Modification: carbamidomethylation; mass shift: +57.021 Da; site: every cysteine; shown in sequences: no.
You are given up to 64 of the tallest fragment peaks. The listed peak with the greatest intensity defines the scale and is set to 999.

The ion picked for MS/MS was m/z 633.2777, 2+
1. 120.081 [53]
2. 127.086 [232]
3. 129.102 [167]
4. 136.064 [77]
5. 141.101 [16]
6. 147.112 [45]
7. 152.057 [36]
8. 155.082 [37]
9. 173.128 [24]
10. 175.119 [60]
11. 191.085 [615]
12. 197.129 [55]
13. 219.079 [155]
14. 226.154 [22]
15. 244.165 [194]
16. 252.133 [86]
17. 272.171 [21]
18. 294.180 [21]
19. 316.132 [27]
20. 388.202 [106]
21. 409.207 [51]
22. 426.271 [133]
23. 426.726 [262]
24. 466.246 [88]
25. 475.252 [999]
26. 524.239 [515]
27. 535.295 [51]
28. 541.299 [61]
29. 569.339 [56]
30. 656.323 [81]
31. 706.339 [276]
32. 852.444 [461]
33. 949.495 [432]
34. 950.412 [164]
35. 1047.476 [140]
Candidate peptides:
* M(+15.99)APPVDDLS(+79.97)PK (prob. 0.99)
Modified residues: oxidation on M1 and phosphorylation on S9; Chemical formula: C51H85N12O21PS; Calculated monoisotopic mass: 1264.5411 Da; Precursor error: -0.2 ppm; Intensity explained: 72%; Bonds covered: 4 of 10; Protein match: PHD finger protein 3 (PHF3, Q92576); Protein positions: 1125-1135; Protein's organism: Homo sapiens; Precursor neutral mass: 1264.541 Da
Matched peaks: 129.102 -> y1-H2O; 147.112 -> y1; 155.082 -> b2-CH4SO; 191.085 -> a2; 197.129 -> int PV; 219.079 -> b2; 226.154 -> y2-H2O; 244.165 -> y2; 252.133 -> b3-CH4SO; 294.180 -> int PPV; 316.132 -> b3; 409.207 -> int PPVD; 426.271 -> y4-H3PO4; 426.726 -> y8-H3PO4^2; 475.252 -> y9-H3PO4^2; 541.299 -> y5-H3PO4; 656.323 -> y6-H3PO4; 852.444 -> y8-H3PO4; 949.495 -> y9-H3PO4; 950.412 -> y8; 1047.476 -> y9

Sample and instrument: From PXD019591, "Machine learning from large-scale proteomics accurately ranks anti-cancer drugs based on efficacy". Sample origin: Homo sapiens. Recorded for this sample: material: cancer cell line. Proteolysis was carried out with trypsin. Acquisition instrument: Q Exactive Plus.